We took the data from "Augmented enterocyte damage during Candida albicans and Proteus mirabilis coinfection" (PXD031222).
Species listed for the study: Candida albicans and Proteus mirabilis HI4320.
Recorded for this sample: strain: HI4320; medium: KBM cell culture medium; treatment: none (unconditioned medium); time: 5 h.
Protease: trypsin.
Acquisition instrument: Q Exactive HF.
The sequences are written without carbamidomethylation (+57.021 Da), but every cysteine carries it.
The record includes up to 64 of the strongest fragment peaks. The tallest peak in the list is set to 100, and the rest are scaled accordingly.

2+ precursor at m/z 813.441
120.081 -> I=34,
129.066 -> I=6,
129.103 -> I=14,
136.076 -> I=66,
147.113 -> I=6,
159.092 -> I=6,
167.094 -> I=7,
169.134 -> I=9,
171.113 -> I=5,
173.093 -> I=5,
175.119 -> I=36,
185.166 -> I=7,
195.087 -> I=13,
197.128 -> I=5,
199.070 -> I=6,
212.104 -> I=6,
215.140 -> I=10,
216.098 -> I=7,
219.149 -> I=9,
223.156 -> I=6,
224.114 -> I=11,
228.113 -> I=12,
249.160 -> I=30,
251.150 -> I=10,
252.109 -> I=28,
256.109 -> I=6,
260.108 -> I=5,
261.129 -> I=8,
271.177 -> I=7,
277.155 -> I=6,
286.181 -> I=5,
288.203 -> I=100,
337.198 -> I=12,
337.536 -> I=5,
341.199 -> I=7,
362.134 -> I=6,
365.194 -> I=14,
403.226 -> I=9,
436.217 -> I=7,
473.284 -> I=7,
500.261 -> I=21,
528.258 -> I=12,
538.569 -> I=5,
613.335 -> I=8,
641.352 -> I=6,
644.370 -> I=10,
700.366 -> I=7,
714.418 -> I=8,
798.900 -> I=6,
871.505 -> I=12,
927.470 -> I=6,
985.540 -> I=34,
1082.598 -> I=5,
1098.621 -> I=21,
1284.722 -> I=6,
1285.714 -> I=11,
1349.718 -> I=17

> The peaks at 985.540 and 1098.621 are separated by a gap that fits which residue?
That is a gap of 113.081, so it matches leucine or isoleucine (L/I) (residue mass 113.084).

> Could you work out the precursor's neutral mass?
It comes to 1624.867 Da, via (m/z − 1.00728) × 2.

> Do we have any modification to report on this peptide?
None to report.

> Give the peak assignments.
y1 175.119, y2 288.203, y3 403.226, y5 644.370, y7 871.505, y8 985.540, y9 1098.621, y12 1349.718, b2 277.155, b5 528.258, b6 641.352, y2-NH3 271.177, a2 249.160, a5 500.261, int(GH-CO) 167.094, int(IG) 171.113, int(GH) 195.087, int(HL-CO) 223.156, int(HL) 251.150, int(GGH) 252.109, int(HLN) 365.194, immonium Y 136.076

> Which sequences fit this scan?
YIGGHLNNLQLDLR
Confidence: very high

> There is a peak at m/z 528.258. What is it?
m/z 528.258 corresponds to b5, i.e. the first 5 residues (YIGGH), charge 1+.